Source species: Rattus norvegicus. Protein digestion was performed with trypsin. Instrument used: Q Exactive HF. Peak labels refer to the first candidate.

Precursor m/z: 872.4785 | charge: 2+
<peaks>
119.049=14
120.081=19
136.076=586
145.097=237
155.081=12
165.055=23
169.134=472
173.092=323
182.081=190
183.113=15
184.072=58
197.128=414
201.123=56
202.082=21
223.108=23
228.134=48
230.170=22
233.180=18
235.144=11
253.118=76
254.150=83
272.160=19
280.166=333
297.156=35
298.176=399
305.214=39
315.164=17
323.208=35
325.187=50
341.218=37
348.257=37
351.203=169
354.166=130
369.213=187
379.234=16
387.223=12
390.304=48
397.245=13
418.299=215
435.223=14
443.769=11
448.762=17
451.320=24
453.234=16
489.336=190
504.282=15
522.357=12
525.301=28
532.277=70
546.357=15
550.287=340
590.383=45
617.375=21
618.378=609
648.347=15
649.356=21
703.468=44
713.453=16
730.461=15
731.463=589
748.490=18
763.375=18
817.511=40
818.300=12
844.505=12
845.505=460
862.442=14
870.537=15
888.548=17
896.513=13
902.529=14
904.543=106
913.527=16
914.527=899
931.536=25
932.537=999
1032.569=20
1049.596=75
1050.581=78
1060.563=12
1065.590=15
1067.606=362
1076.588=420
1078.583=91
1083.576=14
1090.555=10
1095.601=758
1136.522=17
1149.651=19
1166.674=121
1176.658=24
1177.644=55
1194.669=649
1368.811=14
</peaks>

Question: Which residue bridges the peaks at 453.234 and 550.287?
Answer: The two peaks differ by 97.053; this matches proline (P), residue mass 97.053.

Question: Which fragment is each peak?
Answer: 932.537 b6, 914.527 b6-H2O, 1095.601 b7, 1194.669 b8, 618.378 b3, 731.463 b4, 136.076 imm Y, 169.134 int. VP-CO, 845.505 b5, 197.128 int. VP, 298.176 int. PVT, 1067.606 a7, 550.287 y5, 280.166 int. PVT-H2O, 173.092 int. TA, 145.097 int. TA-CO, 418.299 b1, 489.336 b2, 182.081 y1, 369.213 int. PVTA, 354.166 y3, 1166.674 a8, 904.543 a6, 1078.583 b7-NH3, 254.150 int. VTA-H2O, 253.118 y2, 532.277 y5-H2O, 184.072 int. NS-H2O, 201.123 int. VT, 1177.644 b8-NH3, 390.304 a1, 228.134 int. LN, 590.383 a3, 703.468 a4, 817.511 a5, 305.214 tag ion, 297.156 int. LNS-H2O, 1176.658 b8-H2O, 649.356 y6, 202.082 int. NS, 272.160 int. VTA, 315.164 int. LNS, 453.234 y4, 713.453 b4-H2O, 183.113 int. VT-H2O, 435.223 y4-H2O, 397.245 int. VPVT, 155.081 int. TA-H2O

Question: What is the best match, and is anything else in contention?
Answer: (tmtpro)-LAELNSYVPVTAY, 99%

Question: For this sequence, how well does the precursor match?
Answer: The computed m/z is 872.4780; the error is therefore +0.5 ppm.